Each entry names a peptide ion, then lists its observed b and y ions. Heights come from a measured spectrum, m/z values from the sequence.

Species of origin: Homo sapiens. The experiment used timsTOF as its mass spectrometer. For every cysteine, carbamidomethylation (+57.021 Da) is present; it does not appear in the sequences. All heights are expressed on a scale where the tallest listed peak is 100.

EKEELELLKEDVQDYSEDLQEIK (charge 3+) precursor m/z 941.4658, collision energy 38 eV
387.187 = 24 (b3)
389.239 = 36 (y3)
629.314 = 44 (b5)
728.383 = 41 (b12^2)
745.409 = 13 (y6)
792.412 = 57 (b13^2)
855.889 = 38 (y14^2)
874.452 = 24 (y7)
919.936 = 58 (y15^2)
931.457 = 100 (b15^2)
961.484 = 26 (y8)
976.478 = 26 (y16^2)
984.525 = 71 (b8)
1033.020 = 21 (y17^2)
1097.542 = 34 (y18^2)
1124.547 = 32 (y9)
1154.084 = 55 (y19^2)
1218.605 = 48 (y20^2)
1282.100 = 39 (b21^2)
1283.126 = 48 (y21^2)
1367.633 = 21 (y11)

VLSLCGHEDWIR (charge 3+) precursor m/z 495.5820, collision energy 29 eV
428.209 = 45 (y6^2)
474.282 = 17 (y3)
536.735 = 79 (y8^2)
573.307 = 24 (b5)
589.309 = 23 (y4)
593.277 = 50 (y9^2)
636.793 = 47 (y10^2)
693.335 = 71 (y11^2)
718.352 = 100 (y5)
855.411 = 25 (y6)
912.432 = 27 (y7)
1072.463 = 24 (y8)

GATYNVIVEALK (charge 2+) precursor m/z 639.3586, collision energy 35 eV
230.114 = 50 (b3)
507.220 = 24 (b5)
771.497 = 100 (y7)
885.540 = 64 (y8)
947.483 = 17 (b9)
1048.604 = 23 (y9)
1149.651 = 29 (y10)

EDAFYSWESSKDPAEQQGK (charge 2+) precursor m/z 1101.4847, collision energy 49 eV
316.114 = 56 (b3)
463.182 = 57 (b4)
757.384 = 100 (y7)
872.411 = 58 (y8)
1115.432 = 65 (b9)
1202.464 = 63 (b10)

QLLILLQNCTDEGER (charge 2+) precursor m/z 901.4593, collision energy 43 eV
242.150 = 66 (b2)
355.234 = 100 (b3)
468.318 = 70 (b4)
490.226 = 73 (y4)
581.402 = 49 (b5)
694.486 = 52 (b6)
866.331 = 18 (y7)
980.374 = 26 (y8)
1108.432 = 32 (y9)
1221.516 = 46 (y10)
1334.600 = 28 (y11)
1560.769 = 24 (y13)

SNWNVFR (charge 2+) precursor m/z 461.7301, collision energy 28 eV
322.187 = 100 (y2)
388.162 = 45 (b3)
421.256 = 82 (y3)
535.299 = 80 (y4)
721.378 = 51 (y5)
835.421 = 94 (y6)

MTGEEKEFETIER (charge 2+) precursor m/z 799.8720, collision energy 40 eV
419.159 = 100 (b4)
518.293 = 30 (y4)
647.336 = 72 (y5)
676.297 = 67 (b6)
794.404 = 42 (y6)
805.340 = 24 (b7)
923.447 = 48 (y7)
1051.542 = 38 (y8)
1180.584 = 54 (y9)
1366.649 = 8 (y11)

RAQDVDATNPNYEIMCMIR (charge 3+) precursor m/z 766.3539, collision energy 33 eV
419.243 = 21 (y3)
429.209 = 100 (b8^2)
591.779 = 79 (b11^2)
663.804 = 43 (y10^2)
673.310 = 87 (b12^2)
685.326 = 38 (b6)
710.315 = 45 (y5)
823.399 = 64 (y6)
857.411 = 33 (b8)
952.441 = 39 (y7)
971.429 = 47 (y16^2)
971.454 = 96 (b9)
1035.458 = 19 (y17^2)
1115.505 = 24 (y8)
1326.600 = 33 (y10)